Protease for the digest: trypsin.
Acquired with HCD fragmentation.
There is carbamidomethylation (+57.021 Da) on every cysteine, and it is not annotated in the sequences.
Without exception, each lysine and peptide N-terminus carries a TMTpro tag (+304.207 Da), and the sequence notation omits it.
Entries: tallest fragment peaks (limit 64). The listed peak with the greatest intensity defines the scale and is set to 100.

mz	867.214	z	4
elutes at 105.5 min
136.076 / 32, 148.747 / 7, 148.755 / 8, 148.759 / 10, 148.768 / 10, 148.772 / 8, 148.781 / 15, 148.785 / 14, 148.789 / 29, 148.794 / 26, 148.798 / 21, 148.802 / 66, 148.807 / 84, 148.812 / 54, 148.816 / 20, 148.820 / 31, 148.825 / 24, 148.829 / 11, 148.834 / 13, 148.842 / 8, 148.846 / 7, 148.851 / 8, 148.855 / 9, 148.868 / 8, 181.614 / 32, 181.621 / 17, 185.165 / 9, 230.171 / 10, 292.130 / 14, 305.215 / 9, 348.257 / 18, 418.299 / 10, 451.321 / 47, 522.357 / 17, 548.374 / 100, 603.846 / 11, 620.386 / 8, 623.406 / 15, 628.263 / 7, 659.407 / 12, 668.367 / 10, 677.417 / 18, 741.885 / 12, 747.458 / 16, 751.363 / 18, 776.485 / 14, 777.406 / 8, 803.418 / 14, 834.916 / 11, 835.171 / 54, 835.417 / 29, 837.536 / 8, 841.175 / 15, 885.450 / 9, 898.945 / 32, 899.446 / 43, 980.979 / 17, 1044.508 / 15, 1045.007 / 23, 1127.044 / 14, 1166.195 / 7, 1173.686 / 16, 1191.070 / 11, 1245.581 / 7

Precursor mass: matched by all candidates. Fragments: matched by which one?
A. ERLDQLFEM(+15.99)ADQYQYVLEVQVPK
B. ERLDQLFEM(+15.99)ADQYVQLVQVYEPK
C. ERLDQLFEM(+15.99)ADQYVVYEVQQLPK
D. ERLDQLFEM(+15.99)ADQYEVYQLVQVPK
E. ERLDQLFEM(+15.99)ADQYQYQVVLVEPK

(E)
For the b and y ions, the match counts are 9 for A, 9 for B, 8 for C, 9 for D and 11 for E.

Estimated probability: 99%
Labelled peaks: 136.076 imm Y | 305.215 intact tag | 451.321 y1 | 548.374 y2 | 603.846 b7²⁺ | 659.407 y3-H2O | 668.367 b8²⁺ | 677.417 y3 | 741.885 b9²⁺ | 776.485 y4 | 777.406 b10²⁺ | 834.916 b11²⁺ | 898.945 b12²⁺ | 899.446 b12²⁺ M+1 | 1044.508 b14²⁺ | 1045.007 b14²⁺ M+1